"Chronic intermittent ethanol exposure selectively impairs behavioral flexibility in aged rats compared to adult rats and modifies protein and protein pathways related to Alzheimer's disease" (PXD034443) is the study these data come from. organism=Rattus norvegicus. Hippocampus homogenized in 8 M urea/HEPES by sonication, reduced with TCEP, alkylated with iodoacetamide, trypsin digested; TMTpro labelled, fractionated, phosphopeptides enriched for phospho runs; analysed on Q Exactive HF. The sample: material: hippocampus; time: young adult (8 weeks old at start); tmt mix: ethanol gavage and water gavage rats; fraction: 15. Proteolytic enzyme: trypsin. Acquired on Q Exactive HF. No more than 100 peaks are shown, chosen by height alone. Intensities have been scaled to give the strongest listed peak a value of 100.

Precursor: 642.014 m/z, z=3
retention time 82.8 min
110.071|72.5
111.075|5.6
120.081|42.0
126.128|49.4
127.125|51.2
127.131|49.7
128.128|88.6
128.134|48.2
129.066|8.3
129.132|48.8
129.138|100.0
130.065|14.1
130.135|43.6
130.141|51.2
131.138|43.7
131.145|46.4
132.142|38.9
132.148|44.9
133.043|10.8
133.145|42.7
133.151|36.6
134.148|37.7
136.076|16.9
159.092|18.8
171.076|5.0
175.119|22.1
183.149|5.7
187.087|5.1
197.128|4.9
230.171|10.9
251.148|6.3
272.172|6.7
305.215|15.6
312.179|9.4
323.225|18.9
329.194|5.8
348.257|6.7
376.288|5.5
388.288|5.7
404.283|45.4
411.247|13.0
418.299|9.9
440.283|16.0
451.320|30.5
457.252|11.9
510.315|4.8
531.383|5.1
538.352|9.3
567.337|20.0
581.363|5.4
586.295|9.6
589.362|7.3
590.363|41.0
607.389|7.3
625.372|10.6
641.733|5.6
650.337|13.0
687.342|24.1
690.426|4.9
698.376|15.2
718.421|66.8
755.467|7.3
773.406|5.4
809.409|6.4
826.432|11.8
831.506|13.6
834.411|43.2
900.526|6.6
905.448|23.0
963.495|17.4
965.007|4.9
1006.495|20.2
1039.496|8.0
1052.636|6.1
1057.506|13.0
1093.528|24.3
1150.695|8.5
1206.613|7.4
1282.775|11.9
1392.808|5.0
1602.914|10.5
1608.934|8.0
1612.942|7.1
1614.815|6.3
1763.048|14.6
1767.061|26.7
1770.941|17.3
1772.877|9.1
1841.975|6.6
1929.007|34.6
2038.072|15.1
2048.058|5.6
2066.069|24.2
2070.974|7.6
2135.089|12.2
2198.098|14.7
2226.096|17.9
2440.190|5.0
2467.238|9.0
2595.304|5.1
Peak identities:
ion	m/z
y1	175.119
y2	272.172
y3	329.194
y4	457.252
y5	586.295
y6	687.342
y7	834.411
y8	905.448
y9	1006.495
y10	1093.528
y11	1206.613
b1	404.283
b2	590.363
b3	718.421
b4	831.506
b5-H2O	900.526
a1	376.288
a3	690.426
imm. F	120.081
imm. W	159.092
intact tag	305.215
tag reporter	126.128
tag reporter	127.125
tag reporter	127.131
tag reporter	128.128
tag reporter	128.134
tag reporter	129.132
tag reporter	129.138
tag reporter	130.135
tag reporter	130.141
tag reporter	131.138
tag reporter	131.145
tag reporter	132.142
tag reporter	132.148
tag reporter	133.145
tag reporter	133.151
tag reporter	134.148
Likeliest peptide: (tmtpro)-VWQLSTAFTEQGPR
Confidence: almost certain
Modified residues: a TMTpro tag on the N-terminus
Chemical formula: C81[13C]7H135N21[15N]2O25
Intensity explained: 63%
Bond coverage: 13 of 13
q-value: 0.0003
Observed mass: 1923.020 Da
Order not fixed by the main ion series: none